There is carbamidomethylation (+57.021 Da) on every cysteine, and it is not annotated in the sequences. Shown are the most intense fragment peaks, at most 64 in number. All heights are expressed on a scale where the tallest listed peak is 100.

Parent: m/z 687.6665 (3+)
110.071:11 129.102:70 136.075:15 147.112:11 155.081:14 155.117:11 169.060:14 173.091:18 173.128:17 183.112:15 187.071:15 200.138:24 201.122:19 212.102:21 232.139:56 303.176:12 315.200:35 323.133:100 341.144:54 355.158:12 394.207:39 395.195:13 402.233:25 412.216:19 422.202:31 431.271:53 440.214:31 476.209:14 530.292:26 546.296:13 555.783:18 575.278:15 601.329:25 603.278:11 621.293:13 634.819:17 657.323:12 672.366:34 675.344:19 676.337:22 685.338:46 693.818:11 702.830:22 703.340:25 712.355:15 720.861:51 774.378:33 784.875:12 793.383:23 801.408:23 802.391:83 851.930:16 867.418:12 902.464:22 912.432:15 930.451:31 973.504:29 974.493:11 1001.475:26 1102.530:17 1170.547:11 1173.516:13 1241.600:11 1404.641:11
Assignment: [Carbamyl]-REGATVYATGTHAQVEDGR (fairly confident)
Modifications: carbamylation on the N-terminus
Calculated monoisotopic mass: 2059.9671 Da
Mass error: +5.1 ppm
Explained intensity: 27%
Backbone bonds with an ion: 8 of 18
Species: Homo sapiens
Order not shown by the fragments: R1-V6, T9-H12, E16-D17, G18-R19
Fragment ions:
immonium H 110.071
immonium Y 136.075
y2 232.139
y4 476.209
y5 575.278
y12 2+ 621.293
b6 657.323
y6-H2O 685.338
y13-H2O 2+ 693.818
y13 2+ 702.830
y6 703.340
y7 774.378
b15-NH3 2+ 784.875
b15 2+ 793.383
b7-H2O 802.391
y11 1170.547
y12 1241.600
y13 1404.641

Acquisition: Sample source (organism): Homo sapiens. Fragmentation: HCD.